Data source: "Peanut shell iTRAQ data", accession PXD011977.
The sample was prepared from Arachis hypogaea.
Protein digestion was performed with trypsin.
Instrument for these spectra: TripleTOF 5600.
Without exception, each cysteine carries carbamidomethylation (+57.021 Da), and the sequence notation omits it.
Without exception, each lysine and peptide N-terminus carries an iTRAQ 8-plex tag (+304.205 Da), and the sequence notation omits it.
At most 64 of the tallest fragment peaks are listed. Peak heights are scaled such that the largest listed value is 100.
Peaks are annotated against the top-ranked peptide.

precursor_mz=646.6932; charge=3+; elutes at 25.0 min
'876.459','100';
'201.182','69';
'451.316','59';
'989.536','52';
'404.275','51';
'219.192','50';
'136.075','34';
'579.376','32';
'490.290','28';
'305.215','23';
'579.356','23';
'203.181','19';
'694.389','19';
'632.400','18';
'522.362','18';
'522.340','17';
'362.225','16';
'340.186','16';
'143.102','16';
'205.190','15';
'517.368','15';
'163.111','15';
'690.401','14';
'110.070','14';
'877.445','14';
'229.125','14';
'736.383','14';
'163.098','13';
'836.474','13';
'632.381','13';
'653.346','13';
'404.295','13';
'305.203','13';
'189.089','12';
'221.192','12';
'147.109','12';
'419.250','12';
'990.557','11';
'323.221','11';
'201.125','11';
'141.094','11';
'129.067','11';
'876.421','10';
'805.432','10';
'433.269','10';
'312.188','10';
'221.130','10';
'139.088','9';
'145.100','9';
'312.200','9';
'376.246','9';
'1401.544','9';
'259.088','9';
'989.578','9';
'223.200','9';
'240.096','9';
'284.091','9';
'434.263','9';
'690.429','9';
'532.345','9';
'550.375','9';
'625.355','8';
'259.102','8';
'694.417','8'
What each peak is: 451.316 y1 +K, 522.362 y2 +A, 579.376 y3 +G, 836.474 y5 +EQ, 404.275 b1 +V, 517.368 b2 +L, 632.400 b3 +D, 876.459 b5 +ED, 989.536 b6 +L, 690.401 y4-17
Candidate: VLDEDLIEQGAK, 99%
Chemical formula: C71[13C]14H144N20[15N]2O28 | Mass error: -18.2 ppm | Explained intensity: 32% | Bonds covered: 9 of 11 | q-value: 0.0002 | Protein match: NADPH--cytochrome P450 reductase (Ahy_A07g033371, A0A445C920) | Position in protein: 333-344 | Protein's organism: Arachis hypogaea | Precursor neutral mass: 1937.058 Da | Order taken from the database: E4-D5, E8-Q9